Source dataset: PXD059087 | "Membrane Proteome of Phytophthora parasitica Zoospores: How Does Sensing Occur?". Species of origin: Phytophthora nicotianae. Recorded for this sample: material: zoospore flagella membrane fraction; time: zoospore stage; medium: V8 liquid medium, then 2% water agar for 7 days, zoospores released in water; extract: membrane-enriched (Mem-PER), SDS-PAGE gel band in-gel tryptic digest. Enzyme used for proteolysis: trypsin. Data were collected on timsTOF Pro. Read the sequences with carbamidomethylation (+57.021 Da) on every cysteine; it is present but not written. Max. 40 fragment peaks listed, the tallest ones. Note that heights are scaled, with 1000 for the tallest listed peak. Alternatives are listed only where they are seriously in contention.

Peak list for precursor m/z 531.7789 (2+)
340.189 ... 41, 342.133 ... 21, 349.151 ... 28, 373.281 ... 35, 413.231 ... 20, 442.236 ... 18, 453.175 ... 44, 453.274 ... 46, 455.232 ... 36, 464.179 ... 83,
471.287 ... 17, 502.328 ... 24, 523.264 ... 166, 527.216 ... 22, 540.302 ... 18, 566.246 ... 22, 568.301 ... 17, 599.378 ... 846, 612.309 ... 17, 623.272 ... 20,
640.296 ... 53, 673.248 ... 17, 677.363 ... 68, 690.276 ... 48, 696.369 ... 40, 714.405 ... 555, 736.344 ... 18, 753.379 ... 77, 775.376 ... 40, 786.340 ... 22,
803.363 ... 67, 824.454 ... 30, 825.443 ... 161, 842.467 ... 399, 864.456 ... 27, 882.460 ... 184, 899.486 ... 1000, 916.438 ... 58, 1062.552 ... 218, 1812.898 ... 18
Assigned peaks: 373.281 y3, 502.328 y4, 599.378 y5, 714.405 y6, 842.467 y7, 899.486 y8, 349.151 b3, 464.179 b4, 690.276 b6, 803.363 b7, 916.438 b8, 824.454 y7-H2O, 825.443 y7-NH3, 882.460 y8-NH3, 673.248 b6-NH3, 786.340 b7-NH3, 523.264 precursor-NH3++, 1062.552 precursor, 340.189 internal PEI, 342.133 internal DPE, 453.274 internal PEIL
Call: YGQDPEILK
Probability: 99%
Other possibilities: none in contention
PTMs: none; Chemical formula: C48H75N11O16